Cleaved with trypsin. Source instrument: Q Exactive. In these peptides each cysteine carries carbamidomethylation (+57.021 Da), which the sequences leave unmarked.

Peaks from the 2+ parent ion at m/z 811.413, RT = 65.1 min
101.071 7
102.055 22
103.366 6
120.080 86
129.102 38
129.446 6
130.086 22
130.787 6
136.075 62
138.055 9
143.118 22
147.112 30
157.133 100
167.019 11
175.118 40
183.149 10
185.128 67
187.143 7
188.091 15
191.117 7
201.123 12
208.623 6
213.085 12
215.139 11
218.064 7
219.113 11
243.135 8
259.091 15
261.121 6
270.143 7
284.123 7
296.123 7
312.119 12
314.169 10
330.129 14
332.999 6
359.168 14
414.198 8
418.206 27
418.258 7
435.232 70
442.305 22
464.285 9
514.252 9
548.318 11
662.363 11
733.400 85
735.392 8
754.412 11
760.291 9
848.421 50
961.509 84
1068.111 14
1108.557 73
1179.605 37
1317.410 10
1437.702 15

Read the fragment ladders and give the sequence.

Precursor m/z 811.413, charge 2+, neutral mass 1620.811 Da.

y series, C-terminal residue first, counted from water plus a proton (19.018):
y1 175.118: +156.100 = R
y3 435.232: +260.114 = a gap that fits L/I + M(+15.99), or P + Y (order open)
y4 548.318: +113.086 = L/I
y5 662.363: +114.045 = N
y6 733.400: +71.037 = A
y7 848.421: +115.021 = D
y8 961.509: +113.088 = L/I
y10 1179.605: +218.096 = a gap that fits A + F (order open)
y12 1437.702: +258.097 = tentatively E + E
Gap from the last y ion to MH+: 184.12 = a gap that fits A + L/I (order open)

b ladder, starting at 1.007 for a proton, read from the N-terminus:
b2 185.128: +184.121 = a gap that fits A + L/I (order open)
b3 314.169: +129.041 = E
b5 514.252: +200.083 = a gap that fits A + E (order open)

From b 314.169, y 1179.605 and the neutral mass: 129.05 = E
From b 514.252, y 1179.605 and the neutral mass: 71.03 = A
From b 514.252, y 961.509 and the neutral mass: 147.07 = F

Together the steps give {184.121}EEAFLDANL{260.114}R, with each open stretch written as its mass. Each L may be isoleucine.

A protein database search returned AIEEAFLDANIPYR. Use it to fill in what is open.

Gap 184.121 -> AI (184.121)
Gap 260.114 -> PY (260.116)
Its calculated mass is 1620.815 Da, and the precursor gives 1620.811.

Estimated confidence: 99%
Peak labels: y1 = 175.118; y3 = 435.232; y4 = 548.318; y5 = 662.363; y6 = 733.400; y7 = 848.421; y8 = 961.509; y9 = 1108.557; y10 = 1179.605; y12 = 1437.702; b2 = 185.128; b3 = 314.169; b5 = 514.252; y3-NH3 = 418.206; a2 = 157.133; int AF-CO = 191.117; int IE-CO = 215.139; int AF = 219.113; int IE = 243.135; int EE = 259.091; int PY = 261.121; int EEA-H2O = 312.119; int EEA = 330.129; int LDAN = 414.198; immonium E = 102.055; immonium F = 120.080; immonium Y = 136.075